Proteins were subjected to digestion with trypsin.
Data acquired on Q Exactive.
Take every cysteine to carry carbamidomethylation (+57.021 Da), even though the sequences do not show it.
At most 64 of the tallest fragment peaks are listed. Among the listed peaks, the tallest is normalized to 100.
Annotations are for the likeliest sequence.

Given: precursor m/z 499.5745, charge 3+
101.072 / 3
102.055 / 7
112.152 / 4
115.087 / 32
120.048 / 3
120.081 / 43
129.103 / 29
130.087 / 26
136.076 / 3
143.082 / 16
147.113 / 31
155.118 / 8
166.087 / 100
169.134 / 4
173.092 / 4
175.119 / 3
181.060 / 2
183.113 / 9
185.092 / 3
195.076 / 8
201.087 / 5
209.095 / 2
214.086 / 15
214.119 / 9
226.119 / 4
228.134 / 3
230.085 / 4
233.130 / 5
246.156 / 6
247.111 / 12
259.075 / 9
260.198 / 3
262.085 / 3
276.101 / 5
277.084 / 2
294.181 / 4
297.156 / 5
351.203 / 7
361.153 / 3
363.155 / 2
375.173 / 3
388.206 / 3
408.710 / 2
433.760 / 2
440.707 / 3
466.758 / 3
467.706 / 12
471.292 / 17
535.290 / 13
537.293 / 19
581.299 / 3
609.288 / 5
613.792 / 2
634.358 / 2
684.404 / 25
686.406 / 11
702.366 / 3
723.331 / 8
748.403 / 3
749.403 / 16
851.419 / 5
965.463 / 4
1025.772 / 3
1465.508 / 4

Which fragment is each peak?
immonium F at 120.081; a(2) at 115.087; y(1) at 147.113; y(1)-H2O at 129.103; y(1)-NH3 at 130.087; b(2) at 143.082; y(6) at 723.331; immonium E at 102.055; y(3) at 351.203; y(5) at 609.288; y(7) at 851.419; y(8) at 965.463; y(2) at 294.181; int. M(+15.99)LN at 375.173

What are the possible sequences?
AAEM(+15.99)LNKNEEGFK
ID confidence: 99%

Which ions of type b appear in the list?
b2.

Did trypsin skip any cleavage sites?
Yes; the enzyme missed 1, after K7.